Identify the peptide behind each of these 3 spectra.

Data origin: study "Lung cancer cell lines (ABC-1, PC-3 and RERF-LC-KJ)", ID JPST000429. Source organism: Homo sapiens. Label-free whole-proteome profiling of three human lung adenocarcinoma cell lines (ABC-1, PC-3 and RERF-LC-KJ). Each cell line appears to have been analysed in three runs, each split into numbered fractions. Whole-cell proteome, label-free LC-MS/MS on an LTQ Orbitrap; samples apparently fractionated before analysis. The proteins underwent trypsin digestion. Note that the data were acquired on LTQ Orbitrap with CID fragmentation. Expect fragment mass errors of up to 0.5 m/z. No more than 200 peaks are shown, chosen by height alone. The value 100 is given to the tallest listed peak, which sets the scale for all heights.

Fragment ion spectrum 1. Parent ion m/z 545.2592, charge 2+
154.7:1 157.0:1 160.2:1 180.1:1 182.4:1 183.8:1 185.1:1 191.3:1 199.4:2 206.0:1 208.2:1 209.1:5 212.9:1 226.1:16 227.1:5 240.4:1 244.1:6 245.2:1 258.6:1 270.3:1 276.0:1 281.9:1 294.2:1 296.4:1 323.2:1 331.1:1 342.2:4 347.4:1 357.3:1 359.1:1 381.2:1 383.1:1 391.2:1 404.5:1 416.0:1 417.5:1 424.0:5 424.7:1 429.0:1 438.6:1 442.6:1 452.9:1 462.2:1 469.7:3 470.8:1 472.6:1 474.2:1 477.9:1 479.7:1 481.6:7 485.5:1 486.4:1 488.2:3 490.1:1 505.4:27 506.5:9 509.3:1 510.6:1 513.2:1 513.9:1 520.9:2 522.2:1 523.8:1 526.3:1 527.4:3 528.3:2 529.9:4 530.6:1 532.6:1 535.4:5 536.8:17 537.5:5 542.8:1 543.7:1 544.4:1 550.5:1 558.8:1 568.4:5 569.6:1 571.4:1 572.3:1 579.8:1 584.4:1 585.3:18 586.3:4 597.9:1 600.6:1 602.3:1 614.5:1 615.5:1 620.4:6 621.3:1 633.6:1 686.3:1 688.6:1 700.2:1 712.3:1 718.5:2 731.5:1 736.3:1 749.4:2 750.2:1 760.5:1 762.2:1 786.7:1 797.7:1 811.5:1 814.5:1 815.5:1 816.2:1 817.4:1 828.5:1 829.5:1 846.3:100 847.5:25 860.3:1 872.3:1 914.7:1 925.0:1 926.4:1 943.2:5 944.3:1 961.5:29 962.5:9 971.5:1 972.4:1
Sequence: KDPEDTGAEK
Assignment confidence: 0.99
Elemental formula: C44H72N12O20 | Backbone bonds with an ion: 5 of 9 | Species: Homo sapiens
Annotated peaks: y5 at 505.4, y6 at 620.4, y7 at 749.4, y8 at 846.3, y8++ at 424.0, y9 at 961.5, y9++ at 481.6, b2 at 244.1, b5 at 585.3, y5-NH3 at 488.2, b2-H2O at 226.1, b5-NH3 at 568.4, y5 M+1 at 506.5, b5-NH3 M+1 at 569.6, b5 M+1 at 586.3, y6 M+1 at 621.3, y8 M+1 at 847.5, y9 M+1 at 962.5

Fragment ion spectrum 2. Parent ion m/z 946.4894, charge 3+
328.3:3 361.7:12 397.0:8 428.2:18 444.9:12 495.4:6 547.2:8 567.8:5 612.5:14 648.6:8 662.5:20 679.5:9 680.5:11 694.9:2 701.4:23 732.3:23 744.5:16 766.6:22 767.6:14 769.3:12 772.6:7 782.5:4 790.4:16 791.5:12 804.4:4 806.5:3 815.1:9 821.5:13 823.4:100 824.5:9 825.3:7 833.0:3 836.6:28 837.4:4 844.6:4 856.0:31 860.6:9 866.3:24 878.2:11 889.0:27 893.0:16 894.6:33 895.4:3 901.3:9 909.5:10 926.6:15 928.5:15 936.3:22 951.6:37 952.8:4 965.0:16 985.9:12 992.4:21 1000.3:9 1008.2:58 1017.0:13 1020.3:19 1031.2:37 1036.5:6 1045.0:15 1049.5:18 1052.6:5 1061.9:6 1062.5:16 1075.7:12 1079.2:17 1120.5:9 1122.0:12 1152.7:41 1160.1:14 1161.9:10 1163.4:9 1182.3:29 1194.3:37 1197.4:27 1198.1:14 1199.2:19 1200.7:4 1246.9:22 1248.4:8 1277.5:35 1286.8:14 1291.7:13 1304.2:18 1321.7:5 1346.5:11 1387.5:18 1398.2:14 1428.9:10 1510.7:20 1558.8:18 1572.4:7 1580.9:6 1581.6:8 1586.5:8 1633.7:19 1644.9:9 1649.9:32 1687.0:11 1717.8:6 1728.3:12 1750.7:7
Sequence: EGILSDEIYC[+71.0371]PPETAVLLGSYAVQAK
Assignment confidence: 0.90
Species: Homo sapiens
Annotated peaks: y4 at 444.9, y6 at 679.5, y8 at 823.4, y9 at 936.3, y10 at 1049.5, y17++ at 909.5, b9 at 1020.3, b10 at 1194.3, b11 at 1291.7, b16++ at 894.6, b17++ at 951.6, b18++ at 1008.2, b19++ at 1036.5, b21++ at 1161.9, b22++ at 1197.4, b23++ at 1246.9, y4-NH3 at 428.2, b21-H2O++ at 1152.7, a9 at 992.4, y8 M+1 at 824.5

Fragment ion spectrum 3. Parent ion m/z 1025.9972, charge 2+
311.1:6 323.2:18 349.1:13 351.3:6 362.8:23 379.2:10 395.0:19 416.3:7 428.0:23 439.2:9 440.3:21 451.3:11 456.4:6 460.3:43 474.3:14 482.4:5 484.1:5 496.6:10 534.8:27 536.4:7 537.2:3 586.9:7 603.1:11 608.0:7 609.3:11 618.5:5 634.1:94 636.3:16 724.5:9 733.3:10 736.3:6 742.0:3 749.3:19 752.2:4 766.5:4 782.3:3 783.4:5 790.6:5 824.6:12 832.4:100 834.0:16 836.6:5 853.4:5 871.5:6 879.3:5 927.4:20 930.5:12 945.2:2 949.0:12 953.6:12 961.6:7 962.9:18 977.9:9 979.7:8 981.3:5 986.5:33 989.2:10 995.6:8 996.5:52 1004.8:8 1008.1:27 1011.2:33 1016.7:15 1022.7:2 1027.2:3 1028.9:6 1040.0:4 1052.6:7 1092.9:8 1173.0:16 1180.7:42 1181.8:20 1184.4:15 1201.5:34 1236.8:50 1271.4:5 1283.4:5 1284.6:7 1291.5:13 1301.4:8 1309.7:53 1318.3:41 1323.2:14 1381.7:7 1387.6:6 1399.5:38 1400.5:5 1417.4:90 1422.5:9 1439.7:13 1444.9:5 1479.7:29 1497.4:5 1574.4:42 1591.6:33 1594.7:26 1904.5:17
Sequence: ANATVDGLEQGYVVC[+71.0371]PSEK
Assignment confidence: 0.90
Species: Homo sapiens
Annotated peaks: y4 at 460.3, y5 at 634.1, y6 at 733.3, y7 at 832.4, y8 at 995.6, y9 at 1052.6, y10 at 1180.7, y11 at 1309.7, y12 at 1422.5, y13 at 1479.7, y14 at 1594.7, b9 at 871.5, b13 at 1318.3, b14 at 1417.4, b15 at 1591.6, y11-H2O at 1291.5, b5-H2O at 439.2, b5-NH3 at 440.3, b8-H2O at 724.5, b9-H2O at 853.4, b12-H2O at 1201.5, b13-NH3 at 1301.4, b14-H2O at 1399.5, y10 M+1 at 1181.8